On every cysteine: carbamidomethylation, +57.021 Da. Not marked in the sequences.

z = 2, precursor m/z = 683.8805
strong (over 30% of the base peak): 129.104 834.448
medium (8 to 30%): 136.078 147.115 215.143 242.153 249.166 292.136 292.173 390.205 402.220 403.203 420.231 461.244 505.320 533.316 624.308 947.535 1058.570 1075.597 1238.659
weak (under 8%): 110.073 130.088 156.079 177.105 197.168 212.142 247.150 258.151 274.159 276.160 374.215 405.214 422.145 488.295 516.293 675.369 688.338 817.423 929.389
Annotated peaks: 147.115 -> y1 +K | 276.160 -> y2 +E | 390.205 -> y3 +N | 461.244 -> y4 +A | 624.308 -> y5 +Y | 834.448 -> y7 +PI | 947.535 -> y8 +I | 1075.597 -> y9 +Q | 1238.659 -> y10 +Y | 292.173 -> b2 +KY | 420.231 -> b3 +Q | 533.316 -> b4 +I | 129.104 -> y1-18 | 130.088 -> y1-17 | 258.151 -> y2-18 | 817.423 -> y7-17 | 1058.570 -> y9-17 | 274.159 -> b2-18 | 402.220 -> b3-18 | 403.203 -> b3-17 | 516.293 -> b4-17 | 505.320 -> a4 | 675.369 -> p-17(2+) | 242.153 -> internal QI | 292.136 -> internal YQ | 374.215 -> internal PIY | 688.338 -> internal PIYANE | 136.078 -> imm(Y)
Best match: KYQIPIYANEK
Match probability: 0.99
Mods: none; Molecular formula: C64H99N15O18; Mass error: +12.6 ppm; Backbone bonds with an ion: 9 of 10; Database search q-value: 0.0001; Residues whose order the peaks leave open: P5-I6

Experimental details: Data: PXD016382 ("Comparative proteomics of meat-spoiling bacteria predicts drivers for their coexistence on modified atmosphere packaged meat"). Recorded for this sample: material: bacterial cells; medium: meat simulation medium; time: exponential growth phase. The enzyme used for digestion was trypsin. Acquisition: HCD on Q Exactive HF-X.